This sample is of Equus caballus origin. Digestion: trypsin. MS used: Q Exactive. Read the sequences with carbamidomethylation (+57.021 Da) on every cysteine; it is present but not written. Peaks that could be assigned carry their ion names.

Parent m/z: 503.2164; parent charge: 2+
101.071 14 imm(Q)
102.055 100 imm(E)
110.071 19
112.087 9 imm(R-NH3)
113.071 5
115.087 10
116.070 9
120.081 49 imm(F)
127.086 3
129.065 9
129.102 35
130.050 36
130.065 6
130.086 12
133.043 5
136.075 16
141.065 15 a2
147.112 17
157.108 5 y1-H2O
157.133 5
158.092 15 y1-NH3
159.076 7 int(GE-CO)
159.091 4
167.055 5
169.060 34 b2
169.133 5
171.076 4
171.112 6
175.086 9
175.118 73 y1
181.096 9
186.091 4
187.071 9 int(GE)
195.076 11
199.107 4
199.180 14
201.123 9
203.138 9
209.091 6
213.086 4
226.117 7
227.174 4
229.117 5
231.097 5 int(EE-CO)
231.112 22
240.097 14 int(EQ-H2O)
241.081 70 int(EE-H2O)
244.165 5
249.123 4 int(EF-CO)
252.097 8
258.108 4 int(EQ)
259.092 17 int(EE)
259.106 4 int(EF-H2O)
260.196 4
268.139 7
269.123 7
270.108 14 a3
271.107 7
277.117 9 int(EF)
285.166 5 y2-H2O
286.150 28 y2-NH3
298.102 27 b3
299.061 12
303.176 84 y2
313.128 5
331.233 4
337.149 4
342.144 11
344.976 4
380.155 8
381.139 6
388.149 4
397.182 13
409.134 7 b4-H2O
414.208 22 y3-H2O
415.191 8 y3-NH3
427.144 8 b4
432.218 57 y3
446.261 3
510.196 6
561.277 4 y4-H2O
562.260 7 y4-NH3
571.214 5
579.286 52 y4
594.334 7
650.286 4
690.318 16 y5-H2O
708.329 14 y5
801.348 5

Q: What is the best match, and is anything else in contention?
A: (pyro)-QGEEFEQR
Conf.: very strong, 99%
Also possible: none in contention

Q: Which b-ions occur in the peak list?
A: b2, b3 and b4.

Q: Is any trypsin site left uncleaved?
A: No missed cleavages.

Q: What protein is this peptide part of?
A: Adenylate kinase isoenzyme 1 (AK1, A0A3Q2IFY3), residues 187 to 194 (shared; other genes: 1).